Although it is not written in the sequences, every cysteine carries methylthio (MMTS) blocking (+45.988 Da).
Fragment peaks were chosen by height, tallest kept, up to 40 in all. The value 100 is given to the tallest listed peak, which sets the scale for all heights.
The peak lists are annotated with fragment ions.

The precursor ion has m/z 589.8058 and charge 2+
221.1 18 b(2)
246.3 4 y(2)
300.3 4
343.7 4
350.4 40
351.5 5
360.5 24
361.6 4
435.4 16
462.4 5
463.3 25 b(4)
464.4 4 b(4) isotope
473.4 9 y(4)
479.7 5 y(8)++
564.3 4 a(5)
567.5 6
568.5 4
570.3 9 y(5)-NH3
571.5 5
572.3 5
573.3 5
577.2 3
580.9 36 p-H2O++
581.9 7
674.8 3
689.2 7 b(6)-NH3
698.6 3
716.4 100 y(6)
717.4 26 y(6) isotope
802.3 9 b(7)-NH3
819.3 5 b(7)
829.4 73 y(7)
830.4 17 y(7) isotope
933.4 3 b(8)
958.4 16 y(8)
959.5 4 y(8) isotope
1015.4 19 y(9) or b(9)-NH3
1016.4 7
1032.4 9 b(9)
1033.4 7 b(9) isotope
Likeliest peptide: YGEIENINVK
Est. probability: 0.99
Lower-ranked matches: none
Modified residues: none
Molecular formula: C52H83N13O18
Calculated mass: 1177.5979 Da
Intensity explained: 73%
Bond coverage: 7 of 9
Source protein: RRM domain-containing protein (BEMITA_LOCUS4238, A0A9P0A3G1)

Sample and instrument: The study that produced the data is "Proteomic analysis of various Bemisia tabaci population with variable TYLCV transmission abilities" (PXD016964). Sampled organism(s): Bemisia tabaci. Experimental condition: material: whole adult insects; medium: cotton seedlings. Cleavage enzyme: trypsin. Recorded on LTQ Orbitrap Velos. Fragments were measured at unit resolution, so match them within 0.5 m/z.